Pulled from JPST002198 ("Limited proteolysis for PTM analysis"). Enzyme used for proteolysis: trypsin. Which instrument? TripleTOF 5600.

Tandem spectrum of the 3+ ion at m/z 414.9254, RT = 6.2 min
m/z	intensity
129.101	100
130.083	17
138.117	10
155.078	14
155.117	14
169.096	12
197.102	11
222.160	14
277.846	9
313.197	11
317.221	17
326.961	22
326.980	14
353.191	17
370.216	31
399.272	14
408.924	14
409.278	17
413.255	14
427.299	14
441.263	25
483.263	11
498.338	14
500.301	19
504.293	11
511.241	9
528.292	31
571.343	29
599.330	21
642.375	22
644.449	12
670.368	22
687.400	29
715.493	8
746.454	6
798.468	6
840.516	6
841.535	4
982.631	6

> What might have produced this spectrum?
RGVGASAAKKVAK
ID confidence: very high
Other candidates: none

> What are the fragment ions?
b2-NH3 197.102; b3 313.197; y3 317.221; b4-NH3 353.191; b4 370.216; internal-AAKK 399.272; p-H2O 3+ 408.924; b5 441.263; b6 528.292; b7 599.330; a8 642.375; y6 644.449; b8 670.368; y7 715.493; b9 798.468